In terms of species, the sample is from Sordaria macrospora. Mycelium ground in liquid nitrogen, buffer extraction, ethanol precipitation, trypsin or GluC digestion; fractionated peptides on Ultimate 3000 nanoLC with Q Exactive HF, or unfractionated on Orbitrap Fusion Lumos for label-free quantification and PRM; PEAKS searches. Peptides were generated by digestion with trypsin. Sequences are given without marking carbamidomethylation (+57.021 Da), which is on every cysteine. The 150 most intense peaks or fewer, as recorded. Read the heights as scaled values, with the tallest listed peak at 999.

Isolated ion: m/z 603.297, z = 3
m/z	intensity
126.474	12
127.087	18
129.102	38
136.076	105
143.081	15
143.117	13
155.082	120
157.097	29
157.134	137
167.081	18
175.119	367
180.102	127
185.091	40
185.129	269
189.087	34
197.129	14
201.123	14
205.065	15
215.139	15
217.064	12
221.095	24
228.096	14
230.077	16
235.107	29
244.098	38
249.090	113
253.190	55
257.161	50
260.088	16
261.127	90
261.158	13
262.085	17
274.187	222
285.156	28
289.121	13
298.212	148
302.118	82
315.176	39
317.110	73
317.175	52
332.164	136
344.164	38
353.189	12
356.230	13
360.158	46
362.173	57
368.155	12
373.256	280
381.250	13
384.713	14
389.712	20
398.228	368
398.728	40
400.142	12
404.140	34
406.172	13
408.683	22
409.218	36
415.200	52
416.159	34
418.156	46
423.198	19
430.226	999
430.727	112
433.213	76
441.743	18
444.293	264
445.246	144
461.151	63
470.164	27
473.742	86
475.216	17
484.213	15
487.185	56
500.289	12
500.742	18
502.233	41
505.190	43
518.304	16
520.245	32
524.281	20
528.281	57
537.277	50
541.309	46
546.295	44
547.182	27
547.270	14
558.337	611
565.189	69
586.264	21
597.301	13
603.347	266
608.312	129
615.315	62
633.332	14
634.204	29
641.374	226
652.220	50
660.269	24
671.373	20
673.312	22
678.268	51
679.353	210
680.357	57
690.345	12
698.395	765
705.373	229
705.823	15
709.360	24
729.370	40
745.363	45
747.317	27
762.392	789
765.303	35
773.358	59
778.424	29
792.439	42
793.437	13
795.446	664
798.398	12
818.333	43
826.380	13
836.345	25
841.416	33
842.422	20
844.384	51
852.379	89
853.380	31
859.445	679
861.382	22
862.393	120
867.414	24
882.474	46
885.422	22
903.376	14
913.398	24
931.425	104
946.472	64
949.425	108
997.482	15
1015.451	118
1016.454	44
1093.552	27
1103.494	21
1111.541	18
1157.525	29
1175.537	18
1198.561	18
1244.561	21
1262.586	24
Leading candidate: IAIM(+15.99)TSGGDSPGM(+15.99)NAVVR
Reliability: very strong
Lower-ranked matches: none
Chemical formula: C73H126N22O27S2 | Calculated mass: 1806.8604 Da | Explained intensity: 75% | Backbone bonds with an ion: 15 of 17 | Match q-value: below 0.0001 | Protein match: ATP-dependent 6-phosphofructokinase (SMACR_01314, A0A8S8ZWE2) | Residues: 66-83 | Neutral mass: 1806.869 Da | Residues whose order the peaks leave open: I1-A2, G8-D9
Ion assignments:
internal PG-CO	127.087
internal PG	155.082
internal SP-CO	157.097
a2	157.134
internal SP-H2O	167.081
y1	175.119
internal SP	185.091
b2	185.129
internal TS	189.087
internal GM(+15.99)	205.065
internal M(+15.99)T-CO	221.095
internal GGD	230.077
internal M(+15.99)T	249.090
y2-NH3	257.161
internal GDS	260.088
internal IM(+15.99)	261.127
internal M(+15.99)N	262.085
y2	274.187
internal NAV	285.156
b3	298.212
internal PGM(+15.99)	302.118
internal SGGD	317.110
internal AIM(+15.99)	332.164
internal IM(+15.99)T-H2O	344.164
y6^2	353.189
y3-NH3	356.230
internal IM(+15.99)T	362.173
y3	373.256
b4-CH4SO	381.250
y8-CH4SO^2	398.228
y8-CH4SO^2 iso1	398.728
internal PGM(+15.99)N	416.159
y8^2	430.226
y8^2 iso1	430.727
internal AIM(+15.99)T	433.213
y9-CH4SO^2	441.743
y4	444.293
b4	445.246
y9^2	473.742
a5	518.304
b5-H2O	528.281
y5-NH3	541.309
b5	546.295
y5	558.337
internal PGM(+15.99)NAV	586.264
b6-H2O	615.315
b6	633.332
y6-CH4SO	641.374
y14-H2O^2	673.312
b7	690.345
y7-CH4SO	698.395
y6	705.373
y7-NH3	745.363
y15-NH3^2	747.317
y7	762.392
y8-CH4SO	795.446
b9-CH4SO	798.398
b9-H2O	844.384
y8	859.445
b9	862.393
y9-CH4SO	882.474
b10-H2O	931.425
y9	946.472
b10	949.425
b12	1103.494
y12-CH4SO	1111.541
y12	1175.537
y13-H2O	1244.561
y13	1262.586
Looks chimeric with: GIQTHEDAYLAAQYAR/3 at m/z 602.96, with y3 409.218, b5 537.277, y5 608.312, y6 679.353, y7 792.439, b8 852.379, b9 1015.451